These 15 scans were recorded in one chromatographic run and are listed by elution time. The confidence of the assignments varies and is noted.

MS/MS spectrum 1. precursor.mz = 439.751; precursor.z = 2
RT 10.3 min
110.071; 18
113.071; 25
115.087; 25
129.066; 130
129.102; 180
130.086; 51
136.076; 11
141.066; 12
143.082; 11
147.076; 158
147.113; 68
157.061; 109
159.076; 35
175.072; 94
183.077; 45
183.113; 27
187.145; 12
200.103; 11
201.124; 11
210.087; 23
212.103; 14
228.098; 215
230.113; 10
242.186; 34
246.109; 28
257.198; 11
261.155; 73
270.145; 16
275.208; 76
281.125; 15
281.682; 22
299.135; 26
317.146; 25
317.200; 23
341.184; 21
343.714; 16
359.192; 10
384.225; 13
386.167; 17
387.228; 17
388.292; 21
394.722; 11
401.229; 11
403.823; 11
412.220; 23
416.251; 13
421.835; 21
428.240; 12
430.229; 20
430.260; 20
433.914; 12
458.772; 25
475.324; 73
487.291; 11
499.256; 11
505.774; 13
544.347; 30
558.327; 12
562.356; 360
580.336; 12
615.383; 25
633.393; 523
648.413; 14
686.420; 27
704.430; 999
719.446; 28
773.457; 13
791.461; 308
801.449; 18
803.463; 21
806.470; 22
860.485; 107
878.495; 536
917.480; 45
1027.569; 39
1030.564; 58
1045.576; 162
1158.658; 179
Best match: SSAASSLKK (prob. 99%)
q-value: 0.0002
Order taken from the database: none
Annotated peaks:
- 704.430: y7
- 878.495: parent
- 633.393: y6
- 562.356: y5
- 791.461: y8
- 228.098: b3-18
- 129.102: y1-18
- 147.076: a2
- 157.061: b2-18
- 175.072: b2
- 275.208: y2
- 475.324: y4
- 147.113: y1
- 130.086: y1-17
- 159.076: internal SA
- 242.186: internal LK
- 544.347: y5-18
- 246.109: b3
- 183.113: internal SL-18
- 686.420: y7-18
- 299.135: b4-18
- 615.383: y6-18
- 317.146: b4
- 115.087: internal AA-28
- 317.200: y6(2+)
- 281.682: y5(2+)
- 388.292: y3
- 386.167: b5-18
- 387.228: y8-18(2+)
- 343.714: y7-18(2+)
- 212.103: internal SAA-18
- 416.251: internal SSLK
- 773.457: y8-18
- 141.066: internal SA-18
- 143.082: internal AA
- 257.198: y2-18
- 201.124: internal SL
- 230.113: internal SAA
- 359.192: internal ASSL

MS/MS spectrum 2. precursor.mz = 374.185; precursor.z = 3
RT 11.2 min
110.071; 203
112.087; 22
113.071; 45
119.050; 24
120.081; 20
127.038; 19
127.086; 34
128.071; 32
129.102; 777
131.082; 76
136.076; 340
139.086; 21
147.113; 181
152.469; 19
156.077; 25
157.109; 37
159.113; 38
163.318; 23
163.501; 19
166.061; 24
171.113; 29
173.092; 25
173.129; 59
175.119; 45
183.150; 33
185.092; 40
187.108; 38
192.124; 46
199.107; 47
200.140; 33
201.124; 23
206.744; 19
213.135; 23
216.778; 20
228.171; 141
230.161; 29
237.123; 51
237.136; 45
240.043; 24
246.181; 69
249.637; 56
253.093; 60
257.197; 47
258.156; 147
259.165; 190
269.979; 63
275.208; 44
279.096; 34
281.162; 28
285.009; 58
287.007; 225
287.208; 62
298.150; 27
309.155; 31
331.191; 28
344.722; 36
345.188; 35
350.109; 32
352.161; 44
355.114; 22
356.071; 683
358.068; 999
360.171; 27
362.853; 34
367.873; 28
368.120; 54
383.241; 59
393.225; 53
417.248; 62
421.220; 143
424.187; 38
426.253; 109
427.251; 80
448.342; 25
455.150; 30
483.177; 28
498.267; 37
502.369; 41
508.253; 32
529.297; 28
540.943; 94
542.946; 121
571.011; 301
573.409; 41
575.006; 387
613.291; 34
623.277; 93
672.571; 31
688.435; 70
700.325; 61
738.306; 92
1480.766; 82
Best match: RTYSDDHVK (prob. 99%)
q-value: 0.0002
Order taken from the database: R1-T2
Annotated peaks:
- 129.102: y1-18
- 136.076: Imm-Y
- 110.071: Imm-H
- 147.113: y1
- 258.156: b2
- 421.220: b3
- 228.171: y2-18
- 623.277: b5
- 738.306: b6
- 246.181: y2
- 700.325: y6
- 383.241: y3
- 249.637: y4(2+)
- 368.120: internal DDH
- 393.225: a3
- 192.124: y3(2+)
- 352.161: internal DHV
- 498.267: y4
- 613.291: y5
- 508.253: b4
- 455.150: internal SDDH
- 230.161: a2
- 112.087: Imm-R-17

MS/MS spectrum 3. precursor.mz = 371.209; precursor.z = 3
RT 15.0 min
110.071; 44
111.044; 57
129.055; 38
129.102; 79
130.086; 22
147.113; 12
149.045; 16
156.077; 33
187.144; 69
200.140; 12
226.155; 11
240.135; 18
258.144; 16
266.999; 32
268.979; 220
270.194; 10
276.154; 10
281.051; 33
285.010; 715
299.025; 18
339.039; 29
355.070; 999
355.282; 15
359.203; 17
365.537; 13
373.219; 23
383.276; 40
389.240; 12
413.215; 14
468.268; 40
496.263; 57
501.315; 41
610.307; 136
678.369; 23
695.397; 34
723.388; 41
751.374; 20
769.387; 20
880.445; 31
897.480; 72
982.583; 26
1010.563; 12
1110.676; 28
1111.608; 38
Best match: TIKENIKEH (prob. 90%)
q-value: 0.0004
Order taken from the database: E4-I6, K7-E8
Annotated peaks:
- 897.480: y7
- 187.144: a2
- 110.071: Imm-H
- 1111.608: parent
- 156.077: y1
- 769.387: y6
- 751.374: y6-18
- 413.215: y3
- 365.537: parent-17(3+)
- 1010.563: y8
Another precursor seems to contribute: RTTHNIIEK (3+), giving y1 147.113, y2 276.154, b3 359.203, y3 389.240, b4 496.263, b5 610.307, b6 723.388

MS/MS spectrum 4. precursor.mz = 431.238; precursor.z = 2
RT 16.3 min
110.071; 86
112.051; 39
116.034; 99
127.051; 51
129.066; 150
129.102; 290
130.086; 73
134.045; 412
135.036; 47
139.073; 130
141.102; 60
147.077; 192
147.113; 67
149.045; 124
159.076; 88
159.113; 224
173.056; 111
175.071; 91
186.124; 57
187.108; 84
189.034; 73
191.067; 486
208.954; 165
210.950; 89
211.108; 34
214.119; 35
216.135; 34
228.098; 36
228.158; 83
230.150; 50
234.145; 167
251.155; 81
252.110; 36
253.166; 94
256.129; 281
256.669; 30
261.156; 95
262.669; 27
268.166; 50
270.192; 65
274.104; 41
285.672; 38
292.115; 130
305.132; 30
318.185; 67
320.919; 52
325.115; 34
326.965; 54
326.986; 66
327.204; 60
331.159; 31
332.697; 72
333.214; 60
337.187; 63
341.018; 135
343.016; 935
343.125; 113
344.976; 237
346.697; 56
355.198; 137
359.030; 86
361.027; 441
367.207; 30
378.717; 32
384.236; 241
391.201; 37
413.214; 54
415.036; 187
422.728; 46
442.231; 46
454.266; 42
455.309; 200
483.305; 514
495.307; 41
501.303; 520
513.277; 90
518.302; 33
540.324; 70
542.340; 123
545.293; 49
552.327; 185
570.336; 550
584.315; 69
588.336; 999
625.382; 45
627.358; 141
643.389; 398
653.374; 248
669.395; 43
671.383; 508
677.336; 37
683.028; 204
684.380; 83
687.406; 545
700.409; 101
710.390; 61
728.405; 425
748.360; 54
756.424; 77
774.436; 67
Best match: SSVSPAVSK (prob. 99%)
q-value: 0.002
Order taken from the database: P5-A6
Annotated peaks:
- 588.336: y6
- 687.406: y7
- 501.303: y5
- 129.102: y1-18
- 256.129: b3-18
- 147.077: a2
- 234.145: y2
- 355.198: internal VSPA
- 175.071: b2
- 251.155: y5(2+)
- 756.424: y8-18
- 130.086: y1-17
- 774.436: y8
- 147.113: y1
- 333.214: y3
- 268.166: internal PAV
- 422.728: parent-17(2+)
- 669.395: y7-18
- 216.135: y2-18
- 378.717: y8-18(2+)

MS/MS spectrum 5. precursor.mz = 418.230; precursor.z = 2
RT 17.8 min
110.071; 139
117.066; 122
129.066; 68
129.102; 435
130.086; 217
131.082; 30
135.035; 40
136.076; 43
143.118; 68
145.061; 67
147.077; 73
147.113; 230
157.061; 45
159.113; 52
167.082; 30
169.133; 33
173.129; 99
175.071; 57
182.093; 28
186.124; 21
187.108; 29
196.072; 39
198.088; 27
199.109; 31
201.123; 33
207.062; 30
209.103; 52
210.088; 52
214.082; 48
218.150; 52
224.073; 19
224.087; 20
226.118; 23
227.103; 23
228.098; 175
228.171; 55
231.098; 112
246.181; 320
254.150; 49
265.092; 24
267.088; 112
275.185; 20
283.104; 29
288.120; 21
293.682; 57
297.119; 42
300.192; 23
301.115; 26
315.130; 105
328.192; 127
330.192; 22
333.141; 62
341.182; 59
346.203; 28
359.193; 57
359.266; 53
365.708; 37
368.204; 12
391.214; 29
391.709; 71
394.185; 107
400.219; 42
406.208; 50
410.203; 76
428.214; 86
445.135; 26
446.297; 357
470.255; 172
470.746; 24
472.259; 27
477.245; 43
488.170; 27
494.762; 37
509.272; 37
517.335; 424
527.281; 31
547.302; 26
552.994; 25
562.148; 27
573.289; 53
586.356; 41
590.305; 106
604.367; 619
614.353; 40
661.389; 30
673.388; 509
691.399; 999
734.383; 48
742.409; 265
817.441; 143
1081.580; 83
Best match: GSSSASIVK (prob. 99%)
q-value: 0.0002
Order taken from the database: G1-S2
Annotated peaks:
- 691.399: y7
- 604.367: y6
- 673.388: y7-18
- 129.102: y1-18
- 517.335: y5
- 446.297: y4
- 246.181: y2
- 147.113: y1
- 130.086: y1-17
- 117.066: a2
- 173.129: internal SI-28
- 147.077: internal SS-28
- 145.061: b2
- 333.141: internal SSSA
- 175.071: internal SS
- 293.682: y6-18(2+)
- 359.193: internal SASI
- 228.171: y2-18
- 359.266: y3
- 214.082: b3-18
- 157.061: internal SS-18
- 586.356: y6-18
- 201.123: internal SI
- 346.203: y7(2+)
- 301.115: b4-18
- 300.192: internal SIV

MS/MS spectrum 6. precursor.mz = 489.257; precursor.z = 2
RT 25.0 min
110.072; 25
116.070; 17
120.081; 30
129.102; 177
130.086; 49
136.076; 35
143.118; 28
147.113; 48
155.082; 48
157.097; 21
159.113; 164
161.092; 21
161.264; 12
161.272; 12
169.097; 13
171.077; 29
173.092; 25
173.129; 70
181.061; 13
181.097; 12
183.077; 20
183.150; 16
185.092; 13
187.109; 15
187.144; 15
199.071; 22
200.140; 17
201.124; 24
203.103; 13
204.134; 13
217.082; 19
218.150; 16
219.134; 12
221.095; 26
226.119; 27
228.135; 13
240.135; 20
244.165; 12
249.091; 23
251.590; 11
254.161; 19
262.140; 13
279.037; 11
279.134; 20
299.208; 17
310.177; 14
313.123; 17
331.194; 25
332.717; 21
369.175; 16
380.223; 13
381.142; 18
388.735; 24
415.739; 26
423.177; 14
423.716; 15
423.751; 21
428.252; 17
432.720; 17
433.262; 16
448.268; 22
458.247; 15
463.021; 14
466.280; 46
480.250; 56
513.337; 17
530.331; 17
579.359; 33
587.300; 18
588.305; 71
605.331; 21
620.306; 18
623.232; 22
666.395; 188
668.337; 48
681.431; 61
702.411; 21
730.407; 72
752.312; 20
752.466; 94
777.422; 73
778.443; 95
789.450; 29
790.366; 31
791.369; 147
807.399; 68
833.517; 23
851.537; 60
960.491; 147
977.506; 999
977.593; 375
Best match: [-17.0265]-QAESLRYK (prob. 99%)
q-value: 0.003
Order taken from the database: Q1-A2
Annotated peaks:
- 977.506: parent
- 666.395: y5
- 129.102: y1-18
- 777.422: y6-18
- 480.250: parent-18(2+)
- 130.086: y1-17
- 668.337: b6
- 155.082: a2
- 147.113: y1
- 466.280: y3
- 136.076: Imm-Y
- 579.359: y4
- 448.268: y3-18
- 183.077: b2
- 381.142: b4-18
- 310.177: y2

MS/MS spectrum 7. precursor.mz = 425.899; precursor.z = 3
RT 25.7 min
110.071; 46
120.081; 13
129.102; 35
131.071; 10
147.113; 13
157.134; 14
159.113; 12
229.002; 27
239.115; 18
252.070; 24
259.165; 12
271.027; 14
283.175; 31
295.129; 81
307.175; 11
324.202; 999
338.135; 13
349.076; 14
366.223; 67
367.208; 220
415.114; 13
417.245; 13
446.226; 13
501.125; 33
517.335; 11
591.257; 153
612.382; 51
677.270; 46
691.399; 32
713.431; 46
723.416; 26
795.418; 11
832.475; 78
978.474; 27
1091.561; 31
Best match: ALLSHQDIHNK (prob. 90%)
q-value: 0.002
Order taken from the database: A1-L2, H5-N10
Annotated peaks:
- 110.071: Imm-H
- 129.102: y1-18
- 1091.561: y9
- 978.474: y8
- 157.134: a2
- 147.113: y1
- 446.226: y7(2+)

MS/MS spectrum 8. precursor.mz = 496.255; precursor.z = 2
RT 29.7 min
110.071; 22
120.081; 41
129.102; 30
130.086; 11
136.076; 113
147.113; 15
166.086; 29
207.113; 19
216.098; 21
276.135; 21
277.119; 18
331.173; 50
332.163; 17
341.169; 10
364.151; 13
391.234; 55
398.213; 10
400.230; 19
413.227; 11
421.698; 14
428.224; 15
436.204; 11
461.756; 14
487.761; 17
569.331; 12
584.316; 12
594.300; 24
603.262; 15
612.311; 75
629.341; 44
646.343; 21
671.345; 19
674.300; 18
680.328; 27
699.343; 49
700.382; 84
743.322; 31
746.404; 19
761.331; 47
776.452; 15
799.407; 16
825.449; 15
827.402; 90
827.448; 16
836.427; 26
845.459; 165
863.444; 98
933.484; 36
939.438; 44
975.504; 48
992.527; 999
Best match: GAYATHPFK (prob. 99%)
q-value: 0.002
Order taken from the database: G1-A2, T5-H6, P7-F8
Annotated peaks:
- 136.076: Imm-Y
- 863.444: y7
- 700.382: y6
- 612.311: y5-17
- 391.234: y3
- 629.341: y5
- 120.081: Imm-F
- 129.102: y1-18
- 110.071: Imm-H
- 147.113: y1
- 130.086: y1-17
Another precursor seems to contribute: RSSPPSSQF (2+), giving y1 166.086, b3 331.173, b4 428.224, b7 699.343, b8 827.402

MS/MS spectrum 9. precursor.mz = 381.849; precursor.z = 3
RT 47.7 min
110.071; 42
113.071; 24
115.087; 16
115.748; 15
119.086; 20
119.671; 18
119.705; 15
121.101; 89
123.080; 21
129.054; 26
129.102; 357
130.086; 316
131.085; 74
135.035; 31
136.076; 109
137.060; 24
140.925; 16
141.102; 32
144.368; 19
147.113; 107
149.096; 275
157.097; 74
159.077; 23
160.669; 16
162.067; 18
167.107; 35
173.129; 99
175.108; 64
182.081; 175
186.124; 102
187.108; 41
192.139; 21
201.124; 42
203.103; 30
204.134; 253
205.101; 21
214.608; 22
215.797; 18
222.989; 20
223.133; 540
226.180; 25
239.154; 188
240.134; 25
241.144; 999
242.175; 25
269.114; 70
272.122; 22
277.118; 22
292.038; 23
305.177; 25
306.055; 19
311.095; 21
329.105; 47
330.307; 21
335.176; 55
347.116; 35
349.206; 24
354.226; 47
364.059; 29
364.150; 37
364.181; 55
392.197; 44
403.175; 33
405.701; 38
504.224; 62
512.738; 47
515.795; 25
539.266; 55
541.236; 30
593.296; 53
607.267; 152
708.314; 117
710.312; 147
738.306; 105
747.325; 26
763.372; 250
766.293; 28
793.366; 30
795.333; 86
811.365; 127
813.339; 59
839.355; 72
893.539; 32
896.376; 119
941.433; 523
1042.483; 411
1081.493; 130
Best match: TTMRDFGMGK (prob. 99%)
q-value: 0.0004
Order taken from the database: R4-D5
Annotated peaks:
- 941.433: y8
- 1042.483: y9
- 129.102: y1-18
- 130.086: y1-17
- 204.134: y2
- 147.113: y1
- 186.124: y2-18
- 175.108: a2
- 504.224: internal TMRD
- 335.176: y3
- 539.266: y5
- 512.738: y9-18(2+)
- 392.197: y4
- 187.108: y2-17
- 405.701: y7(2+)
- 403.175: internal MRD
- 203.103: b2
- 793.366: y7-17

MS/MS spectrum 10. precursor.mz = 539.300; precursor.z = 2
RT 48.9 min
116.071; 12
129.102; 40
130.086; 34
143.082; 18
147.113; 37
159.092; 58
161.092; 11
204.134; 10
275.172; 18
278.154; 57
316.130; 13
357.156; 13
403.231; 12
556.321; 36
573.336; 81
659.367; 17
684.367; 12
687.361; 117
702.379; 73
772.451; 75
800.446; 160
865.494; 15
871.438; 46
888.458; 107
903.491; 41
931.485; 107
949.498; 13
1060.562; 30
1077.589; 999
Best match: RTQGLMIMK (prob. 99%)
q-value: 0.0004
Order taken from the database: R1-L5
Annotated peaks:
- 1077.589: parent
- 800.446: b7
- 687.361: b6
- 931.485: b8
- 772.451: a7
- 278.154: y2
- 903.491: a8
- 129.102: y1-18
- 147.113: y1
- 556.321: b5
- 130.086: y1-17
- 659.367: a6
Another precursor seems to contribute: STWEGIQAGK (2+), giving y2 204.134, y3 275.172, y4 403.231, y6 573.336, y7 702.379, y8 888.458

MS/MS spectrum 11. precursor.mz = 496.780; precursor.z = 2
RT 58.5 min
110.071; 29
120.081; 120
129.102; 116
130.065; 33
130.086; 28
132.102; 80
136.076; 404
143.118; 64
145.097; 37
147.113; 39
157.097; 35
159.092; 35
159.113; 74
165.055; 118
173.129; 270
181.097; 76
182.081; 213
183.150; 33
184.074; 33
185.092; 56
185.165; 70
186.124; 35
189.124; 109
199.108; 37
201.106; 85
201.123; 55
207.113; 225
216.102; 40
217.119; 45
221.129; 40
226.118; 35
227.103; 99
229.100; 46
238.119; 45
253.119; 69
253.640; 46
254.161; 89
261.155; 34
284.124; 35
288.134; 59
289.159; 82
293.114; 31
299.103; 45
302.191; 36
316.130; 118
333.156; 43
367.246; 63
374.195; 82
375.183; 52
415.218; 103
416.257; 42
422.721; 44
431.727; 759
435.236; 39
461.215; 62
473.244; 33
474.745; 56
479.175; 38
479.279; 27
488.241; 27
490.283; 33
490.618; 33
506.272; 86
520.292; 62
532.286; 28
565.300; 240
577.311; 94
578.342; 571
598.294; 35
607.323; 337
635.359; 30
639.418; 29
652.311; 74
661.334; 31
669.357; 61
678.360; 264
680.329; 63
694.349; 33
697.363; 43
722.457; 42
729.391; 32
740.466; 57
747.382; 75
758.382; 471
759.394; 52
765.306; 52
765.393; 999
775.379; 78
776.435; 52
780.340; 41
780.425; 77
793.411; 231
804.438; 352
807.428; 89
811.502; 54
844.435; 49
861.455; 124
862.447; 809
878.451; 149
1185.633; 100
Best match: RPLPNPEGL (prob. 80%); else LRPGPGPEGL (prob. 5%)
Annotated peaks for the leading candidate:
- 578.342: b5
- 804.438: b7
- 861.455: b8
- 189.124: y2
- 415.218: y4
- 254.161: b2
- 132.102: y1
- 367.246: b3
- 844.435: b8-17
- 422.721: b8-17(2+)
Another precursor seems to contribute: MPSASMTRL (2+), giving b2 229.100, y4 520.292, y5 607.323, y6 678.360, y7 765.393, y8 862.447

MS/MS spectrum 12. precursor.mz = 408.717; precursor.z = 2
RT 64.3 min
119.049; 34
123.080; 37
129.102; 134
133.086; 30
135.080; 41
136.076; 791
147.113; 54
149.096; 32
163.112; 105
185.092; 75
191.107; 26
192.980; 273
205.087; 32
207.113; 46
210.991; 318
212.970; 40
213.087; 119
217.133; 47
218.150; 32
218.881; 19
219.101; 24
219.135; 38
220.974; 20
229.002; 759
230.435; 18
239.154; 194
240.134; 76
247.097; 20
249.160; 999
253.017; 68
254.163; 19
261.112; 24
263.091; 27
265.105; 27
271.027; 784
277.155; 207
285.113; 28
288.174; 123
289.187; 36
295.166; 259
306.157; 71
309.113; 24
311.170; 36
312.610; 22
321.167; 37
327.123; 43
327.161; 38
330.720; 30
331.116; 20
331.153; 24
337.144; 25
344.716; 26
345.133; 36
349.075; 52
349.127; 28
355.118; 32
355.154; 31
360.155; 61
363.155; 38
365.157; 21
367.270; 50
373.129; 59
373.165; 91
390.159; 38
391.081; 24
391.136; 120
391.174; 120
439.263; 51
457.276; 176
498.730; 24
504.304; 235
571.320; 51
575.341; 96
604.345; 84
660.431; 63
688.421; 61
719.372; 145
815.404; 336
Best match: PDFPAAAK (prob. 90%)
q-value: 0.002
Order taken from the database: P4-A5
Annotated peaks:
- 457.276: y5
- 719.372: y7
- 129.102: y1-18
- 213.087: b2
- 604.345: y6
- 185.092: a2
- 360.155: b3
- 147.113: y1
- 289.187: y3
- 218.150: y2

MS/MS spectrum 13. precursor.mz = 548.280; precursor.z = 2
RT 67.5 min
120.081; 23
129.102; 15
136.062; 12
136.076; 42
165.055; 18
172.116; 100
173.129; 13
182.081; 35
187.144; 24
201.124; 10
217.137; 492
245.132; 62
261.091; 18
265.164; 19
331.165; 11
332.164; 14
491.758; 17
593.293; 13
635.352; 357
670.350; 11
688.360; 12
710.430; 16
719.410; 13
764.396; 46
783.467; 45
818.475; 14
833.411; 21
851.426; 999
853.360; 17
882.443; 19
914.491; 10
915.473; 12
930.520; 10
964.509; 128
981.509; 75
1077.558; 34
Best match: MISEPRISY (prob. 99%)
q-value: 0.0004
Order taken from the database: P5-S8
Annotated peaks:
- 851.426: y7
- 217.137: a2
- 635.352: y5
- 964.509: y8
- 245.132: b2
- 764.396: y6
- 136.076: Imm-Y
- 182.081: y1
- 833.411: y7-18
- 332.164: b3
- 173.129: internal IS-28
- 201.124: internal IS

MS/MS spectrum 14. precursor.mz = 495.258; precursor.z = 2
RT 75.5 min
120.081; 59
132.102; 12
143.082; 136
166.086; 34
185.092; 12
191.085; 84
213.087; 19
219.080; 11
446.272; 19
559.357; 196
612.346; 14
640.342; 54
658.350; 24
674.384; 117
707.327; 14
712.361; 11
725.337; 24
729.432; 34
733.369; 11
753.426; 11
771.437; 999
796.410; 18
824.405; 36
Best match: SMPDIRSAL (prob. 99%)
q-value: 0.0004
Order taken from the database: S1-M2, R6-A8
Annotated peaks:
- 771.437: y7
- 559.357: y5
- 674.384: y6
- 191.085: a2
- 640.342: internal PDIRSA
- 446.272: y4
- 213.087: internal PD
- 185.092: internal PD-28
- 132.102: y1
- 219.080: b2
- 753.426: y7-18

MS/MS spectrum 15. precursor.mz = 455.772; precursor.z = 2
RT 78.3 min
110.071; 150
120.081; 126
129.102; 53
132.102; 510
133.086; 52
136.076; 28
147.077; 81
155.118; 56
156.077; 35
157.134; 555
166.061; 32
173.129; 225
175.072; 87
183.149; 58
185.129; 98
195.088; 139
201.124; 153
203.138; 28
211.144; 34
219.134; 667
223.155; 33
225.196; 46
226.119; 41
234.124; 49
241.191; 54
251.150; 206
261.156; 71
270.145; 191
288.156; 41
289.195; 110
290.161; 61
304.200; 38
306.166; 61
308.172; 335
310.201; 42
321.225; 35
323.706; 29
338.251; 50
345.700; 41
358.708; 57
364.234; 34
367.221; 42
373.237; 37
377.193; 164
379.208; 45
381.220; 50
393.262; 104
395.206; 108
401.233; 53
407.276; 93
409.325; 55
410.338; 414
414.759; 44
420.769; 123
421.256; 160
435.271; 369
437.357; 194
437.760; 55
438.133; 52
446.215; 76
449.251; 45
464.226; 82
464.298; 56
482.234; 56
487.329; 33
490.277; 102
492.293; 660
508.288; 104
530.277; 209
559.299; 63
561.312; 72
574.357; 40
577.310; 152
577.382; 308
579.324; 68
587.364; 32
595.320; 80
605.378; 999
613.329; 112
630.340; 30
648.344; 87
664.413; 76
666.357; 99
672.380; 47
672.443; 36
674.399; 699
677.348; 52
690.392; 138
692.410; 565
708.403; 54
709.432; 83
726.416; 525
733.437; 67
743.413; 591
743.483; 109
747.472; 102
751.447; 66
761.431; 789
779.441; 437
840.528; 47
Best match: AIIHGLSSL (prob. 99%)
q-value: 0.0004
Order taken from the database: A1-I2
Annotated peaks:
- 605.378: b6
- 761.431: b8-18
- 674.399: b7-18
- 219.134: y2
- 492.293: b5
- 692.410: b7
- 157.134: a2
- 726.416: y7
- 132.102: y1
- 779.441: b8
- 435.271: b4
- 308.172: internal IHG
- 577.382: a6
- 251.150: internal IH
- 421.256: internal IIHG
- 201.124: y2-18
- 110.071: Imm-H
- 195.088: internal HG
- 613.329: y6
- 395.206: internal HGLS
- 185.129: b2
- 407.276: a4
- 175.072: internal SS
- 147.077: internal SS-28
- 595.320: y6-18
- 664.413: a7
- 751.447: a8
- 306.166: y3
- 464.298: a5
- 708.403: y7-18
- 381.220: b8-18(2+)
- 288.156: y3-18
- 364.234: internal IIH
- 223.155: internal IH-28
- 587.364: b6-18

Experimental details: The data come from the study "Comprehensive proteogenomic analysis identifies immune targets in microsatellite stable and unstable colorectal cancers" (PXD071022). Sample: Homo sapiens. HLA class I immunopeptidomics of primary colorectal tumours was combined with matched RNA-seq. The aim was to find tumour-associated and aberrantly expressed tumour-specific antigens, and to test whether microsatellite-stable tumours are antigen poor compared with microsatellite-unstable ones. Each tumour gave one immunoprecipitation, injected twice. Experimental condition: material: primary tumor tissue (colon); clinical group: colorectal adenocarcinoma; extract: HLA class I peptides (W6/32 immunoprecipitation). Take into account that no protease digestion was applied to these peptides. Which instrument? Orbitrap Ascend.